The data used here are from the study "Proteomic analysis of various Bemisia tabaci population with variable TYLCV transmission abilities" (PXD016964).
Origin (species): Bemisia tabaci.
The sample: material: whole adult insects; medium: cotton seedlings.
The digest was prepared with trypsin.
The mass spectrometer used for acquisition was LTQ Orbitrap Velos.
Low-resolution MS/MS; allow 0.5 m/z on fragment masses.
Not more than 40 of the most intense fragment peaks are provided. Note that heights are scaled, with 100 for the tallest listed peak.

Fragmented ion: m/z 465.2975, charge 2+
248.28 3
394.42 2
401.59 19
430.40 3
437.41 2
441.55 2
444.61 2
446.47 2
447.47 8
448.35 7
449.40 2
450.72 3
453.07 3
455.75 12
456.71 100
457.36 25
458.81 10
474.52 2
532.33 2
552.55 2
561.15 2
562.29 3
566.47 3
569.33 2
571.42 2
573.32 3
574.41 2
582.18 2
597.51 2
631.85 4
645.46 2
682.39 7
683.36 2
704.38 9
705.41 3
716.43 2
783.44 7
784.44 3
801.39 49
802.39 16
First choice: KPMVLITK
Reliability: 99%
Mods: none
Elemental formula: C43H80N10O10S
Calculated mass: 928.5780 Da
Precursor mass error: +2.7 ppm
Bond coverage: 5 of 7
Protein: 40S ribosomal protein S15 (BEMITA_LOCUS636, A0A9N9ZZP3)
Residues: 54-61
Protein's organism: Bemisia tabaci
Measured neutral mass: 928.580 Da
Order not shown by the fragments: V4-L5, T7-K8
What each peak is:
ion	m/z
y5	573.32
y6	704.38
y7	801.39
y7^2	401.59
b5	569.33
b6	682.39
precursor-18^2	456.71
b6 M+1	683.36
y6 M+1	705.41
y7 M+1	802.39